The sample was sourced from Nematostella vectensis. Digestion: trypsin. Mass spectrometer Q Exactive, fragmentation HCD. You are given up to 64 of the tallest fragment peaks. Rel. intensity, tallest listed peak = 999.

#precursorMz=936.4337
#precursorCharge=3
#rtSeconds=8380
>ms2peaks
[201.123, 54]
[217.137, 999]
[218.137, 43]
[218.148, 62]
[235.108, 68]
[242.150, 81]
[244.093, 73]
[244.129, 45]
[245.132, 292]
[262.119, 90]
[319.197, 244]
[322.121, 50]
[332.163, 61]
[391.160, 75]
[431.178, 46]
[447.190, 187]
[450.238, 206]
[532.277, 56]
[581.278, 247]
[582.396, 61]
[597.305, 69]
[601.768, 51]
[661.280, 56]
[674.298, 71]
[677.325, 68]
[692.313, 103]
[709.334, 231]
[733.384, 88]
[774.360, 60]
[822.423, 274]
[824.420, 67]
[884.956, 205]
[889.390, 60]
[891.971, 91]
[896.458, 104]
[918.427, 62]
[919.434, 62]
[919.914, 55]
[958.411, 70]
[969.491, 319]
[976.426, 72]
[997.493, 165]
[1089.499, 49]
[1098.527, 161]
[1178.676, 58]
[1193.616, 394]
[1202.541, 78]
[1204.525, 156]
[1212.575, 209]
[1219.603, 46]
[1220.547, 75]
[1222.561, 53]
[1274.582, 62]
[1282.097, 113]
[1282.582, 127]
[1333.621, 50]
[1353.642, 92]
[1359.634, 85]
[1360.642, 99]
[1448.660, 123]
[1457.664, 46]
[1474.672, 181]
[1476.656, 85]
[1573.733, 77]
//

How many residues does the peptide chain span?
25 residues.

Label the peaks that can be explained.
218.148 y2+, 319.197 y3+, 450.238 y4+, 581.278 y5+, 709.334 y6+, 822.423 y7+, 969.491 y8+, 1098.527 y9+, 1212.575 y10+, 1359.634 y11+, 1474.672 y12+, 1282.097 y23++, 245.132 b2+, 332.163 b3+, 447.190 b4+, 918.427 b8+, 1220.547 b12+, 1333.621 b13+, 1448.660 b14+, 919.914 b17++, 201.123 y2-NH3+, 692.313 y6-NH3+, 958.411 b9-NH3+, 1202.541 b12-H2O+, 601.768 b12-H2O++, 217.137 a2+, 242.150 int LQ, 244.093 int NE, 244.129 int DK, 262.119 int FN, 391.160 int FNE, 431.178 int SDID, 919.434 b8+ iso1, 1360.642 y11+ iso1

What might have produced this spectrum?
MISDIDKDGSGTIDFNEFLQMMTAK (0.99)

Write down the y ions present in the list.
y2, y3, y4, y5, y6, y7, y8, y9, y10, y11, y12 and y23.